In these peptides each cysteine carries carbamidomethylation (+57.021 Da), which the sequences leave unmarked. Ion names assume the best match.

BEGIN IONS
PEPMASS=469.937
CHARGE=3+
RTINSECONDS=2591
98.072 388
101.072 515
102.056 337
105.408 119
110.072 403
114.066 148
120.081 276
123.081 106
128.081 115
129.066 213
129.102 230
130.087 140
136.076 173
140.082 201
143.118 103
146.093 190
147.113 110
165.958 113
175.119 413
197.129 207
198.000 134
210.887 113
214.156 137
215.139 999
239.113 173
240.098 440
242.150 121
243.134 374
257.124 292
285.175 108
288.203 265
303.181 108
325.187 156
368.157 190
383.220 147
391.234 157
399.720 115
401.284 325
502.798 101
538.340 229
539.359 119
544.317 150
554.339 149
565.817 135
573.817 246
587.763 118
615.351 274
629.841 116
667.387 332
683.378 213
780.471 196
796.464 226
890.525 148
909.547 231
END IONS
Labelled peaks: y1 +R (175.119); y2 +L (288.203); y3 +L (401.284); y4 +H(ox) (554.339); y5 +E (683.378); y6 +I (796.464); y7 +I (909.547); b2 +LE (243.134); a2 (215.139); Q immonium (101.072); E immonium (102.056); H immonium (110.072)
Peptide call: LEQQIIEH(ox)LLR
How sure: likely, 70%
Alternative assignments: anything else (long shot, 30%)
Observed mass: 1406.789 Da

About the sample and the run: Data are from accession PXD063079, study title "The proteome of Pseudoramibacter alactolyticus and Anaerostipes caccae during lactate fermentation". Organisms in this study: Anaerostipes caccae and Pseudoramibacter alactolyticus. Sample conditions: material: cells; time: mid-exponential phase. Proteolysis was carried out with trypsin. Spectra from Q Exactive, fragmentation method HCD.